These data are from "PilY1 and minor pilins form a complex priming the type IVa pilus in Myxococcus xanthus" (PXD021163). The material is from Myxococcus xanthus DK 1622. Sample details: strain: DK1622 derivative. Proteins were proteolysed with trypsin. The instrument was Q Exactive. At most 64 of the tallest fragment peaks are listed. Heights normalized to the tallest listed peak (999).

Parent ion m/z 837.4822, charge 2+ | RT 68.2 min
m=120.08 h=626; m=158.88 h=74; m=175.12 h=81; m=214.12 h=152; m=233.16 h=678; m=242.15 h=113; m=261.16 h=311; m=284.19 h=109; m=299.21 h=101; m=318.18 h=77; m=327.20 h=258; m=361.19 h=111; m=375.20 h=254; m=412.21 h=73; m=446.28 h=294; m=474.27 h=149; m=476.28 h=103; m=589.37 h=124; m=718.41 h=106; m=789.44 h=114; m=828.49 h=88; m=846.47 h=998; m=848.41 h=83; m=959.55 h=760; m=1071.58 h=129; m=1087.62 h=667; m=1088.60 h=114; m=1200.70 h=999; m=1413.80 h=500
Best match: FIGGVLQLGAELSLTR
Assignment confidence: almost certain
Could also be: n/a
PTMs: none | Error: -0.8 ppm | Matched intensity: 90% | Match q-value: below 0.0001 | Order not shown by the fragments: F1-I2, S13-T15
Interpreted peaks:
m=120.08 h=626 <imm(F)>; m=158.88 h=74 <?>; m=175.12 h=81 <y1>; m=214.12 h=152 <internal-GGV>; m=233.16 h=678 <a2>; m=242.15 h=113 <internal-LQ>; m=261.16 h=311 <b2>; m=284.19 h=109 <?>; m=299.21 h=101 <?>; m=318.18 h=77 <b3>; m=327.20 h=258 <internal-IGGV>; m=361.19 h=111 <?>; m=375.20 h=254 <b4>; m=412.21 h=73 <?>; m=446.28 h=294 <a5>; m=474.27 h=149 <b5>; m=476.28 h=103 <y4>; m=589.37 h=124 <y5>; m=718.41 h=106 <y6>; m=789.44 h=114 <y7>; m=828.49 h=88 <b8>; m=846.47 h=998 <y8>; m=848.41 h=83 <?>; m=959.55 h=760 <y9>; m=1071.58 h=129 <?>; m=1087.62 h=667 <y10>; m=1088.60 h=114 <?>; m=1200.70 h=999 <y11>; m=1413.80 h=500 <y14>